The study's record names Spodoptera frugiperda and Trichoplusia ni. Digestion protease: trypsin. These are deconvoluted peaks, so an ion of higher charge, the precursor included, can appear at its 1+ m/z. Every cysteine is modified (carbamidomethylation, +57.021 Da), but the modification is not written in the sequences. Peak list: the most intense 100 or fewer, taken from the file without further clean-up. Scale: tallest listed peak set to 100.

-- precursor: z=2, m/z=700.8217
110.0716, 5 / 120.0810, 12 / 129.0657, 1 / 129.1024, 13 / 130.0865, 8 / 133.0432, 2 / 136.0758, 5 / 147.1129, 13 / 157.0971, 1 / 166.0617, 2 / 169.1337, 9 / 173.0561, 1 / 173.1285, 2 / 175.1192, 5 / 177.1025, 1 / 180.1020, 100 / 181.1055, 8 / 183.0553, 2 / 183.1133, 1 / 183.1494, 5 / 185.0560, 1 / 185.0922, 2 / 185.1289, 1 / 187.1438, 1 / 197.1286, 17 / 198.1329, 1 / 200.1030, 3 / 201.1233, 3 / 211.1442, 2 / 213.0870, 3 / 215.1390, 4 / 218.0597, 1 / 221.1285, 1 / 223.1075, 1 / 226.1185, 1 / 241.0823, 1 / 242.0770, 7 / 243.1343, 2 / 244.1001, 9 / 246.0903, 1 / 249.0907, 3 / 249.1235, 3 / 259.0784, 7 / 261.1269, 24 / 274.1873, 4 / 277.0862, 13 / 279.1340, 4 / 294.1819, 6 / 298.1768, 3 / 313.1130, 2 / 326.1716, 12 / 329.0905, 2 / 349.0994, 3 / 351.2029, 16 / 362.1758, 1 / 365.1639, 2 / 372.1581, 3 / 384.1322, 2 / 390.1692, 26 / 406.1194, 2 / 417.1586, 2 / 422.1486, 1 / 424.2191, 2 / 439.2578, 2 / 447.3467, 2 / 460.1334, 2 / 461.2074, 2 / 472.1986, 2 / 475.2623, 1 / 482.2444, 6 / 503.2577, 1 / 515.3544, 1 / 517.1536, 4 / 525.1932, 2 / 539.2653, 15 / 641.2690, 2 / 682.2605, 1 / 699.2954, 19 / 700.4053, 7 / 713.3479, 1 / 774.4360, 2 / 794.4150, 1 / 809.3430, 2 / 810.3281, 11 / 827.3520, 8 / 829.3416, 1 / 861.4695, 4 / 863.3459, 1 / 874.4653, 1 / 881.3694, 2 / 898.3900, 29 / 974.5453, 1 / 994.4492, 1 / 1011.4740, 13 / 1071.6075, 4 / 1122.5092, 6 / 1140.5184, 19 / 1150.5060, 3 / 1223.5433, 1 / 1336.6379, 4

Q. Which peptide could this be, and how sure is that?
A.
- LM(ox)ELAQCGMGFK [99%]

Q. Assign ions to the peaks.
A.
120.0810 → imm(F)
129.1024 → y1-H2O
130.0865 → y1-NH3
133.0432 → imm(C(cam))
147.1129 → y1
185.1289 → internal-LA
197.1286 → b2-CH4SO
198.1329 → b2-CH4SO 13C
200.1030 → internal-AQ
215.1390 → internal-EL-CO
218.0597 → internal-CG
243.1343 → internal-EL
246.0903 → internal-GMG
249.0907 → internal-M(ox)E-CO
261.1269 → b2
277.0862 → internal-M(ox)E
294.1819 → y2
326.1716 → b3-CH4SO
349.0994 → internal-CGM
351.2029 → y3
362.1758 → a3
372.1581 → b3-H2O
390.1692 → b3
406.1194 → internal-CGMG
417.1586 → internal-AQCG
439.2578 → b4-CH4SO
461.2074 → internal-M(ox)ELA
475.2623 → a4
482.2444 → y4
503.2577 → b4
539.2653 → y5
810.3281 → y7-NH3
827.3520 → y7
881.3694 → y8-NH3
898.3900 → y8
994.4492 → y9-NH3
1011.4740 → y9
1122.5092 → y10-H2O
1140.5184 → y10

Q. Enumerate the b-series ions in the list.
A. b2, b3 and b4.

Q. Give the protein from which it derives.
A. RNA helicase (LOC118272440, A0A9R0D8X8, Spodoptera frugiperda), residues 538 to 549 (other genes whose proteins hold it: 2).

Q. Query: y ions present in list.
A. y1, y2, y3, y4, y5, y7, y8, y9 and y10.

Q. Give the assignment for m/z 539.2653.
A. Ion y5 is the peak at m/z 539.2653: the last 5 residues (GMGFK), charge 1+.